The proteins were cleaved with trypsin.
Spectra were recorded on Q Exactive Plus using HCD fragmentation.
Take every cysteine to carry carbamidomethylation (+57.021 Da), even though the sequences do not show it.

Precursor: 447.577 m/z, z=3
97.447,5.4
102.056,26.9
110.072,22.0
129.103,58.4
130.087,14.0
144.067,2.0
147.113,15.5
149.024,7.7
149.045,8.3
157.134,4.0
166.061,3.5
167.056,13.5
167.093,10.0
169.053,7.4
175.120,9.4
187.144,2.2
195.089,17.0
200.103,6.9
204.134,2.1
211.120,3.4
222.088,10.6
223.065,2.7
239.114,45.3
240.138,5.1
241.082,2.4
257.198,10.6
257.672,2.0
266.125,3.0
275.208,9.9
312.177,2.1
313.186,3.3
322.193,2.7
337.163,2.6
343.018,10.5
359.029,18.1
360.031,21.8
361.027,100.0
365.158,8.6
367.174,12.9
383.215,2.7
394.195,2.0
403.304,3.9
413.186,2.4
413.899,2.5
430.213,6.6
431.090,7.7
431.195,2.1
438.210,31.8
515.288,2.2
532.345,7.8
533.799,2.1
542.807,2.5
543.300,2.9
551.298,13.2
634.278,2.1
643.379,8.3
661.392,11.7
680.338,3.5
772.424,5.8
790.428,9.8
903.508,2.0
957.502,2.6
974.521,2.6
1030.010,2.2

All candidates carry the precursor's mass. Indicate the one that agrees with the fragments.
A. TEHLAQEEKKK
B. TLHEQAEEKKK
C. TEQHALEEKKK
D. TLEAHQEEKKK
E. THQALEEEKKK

E; THQALEEEKKK.

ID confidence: 99%
Peak assignments: y1+ (147.113); y2+ (275.208); y3+ (403.304); y4+ (532.345); y5+ (661.392); y6+ (790.428); y7+ (903.508); y10+++ (413.899); b2+ (239.114); b3+ (367.174); b4+ (438.210); b5+ (551.298); b6+ (680.338); y1-H2O+ (129.103); y1-NH3+ (130.087); y2-H2O+ (257.198); y4-H2O++ (257.672); y5-H2O+ (643.379); y5-H2O++ (322.193); y6-H2O+ (772.424); y9-H2O++ (542.807); y9-NH3++ (543.300); a2+ (211.120); internal QAL (313.186); internal HQA (337.163); imm E (102.056); imm H (110.072)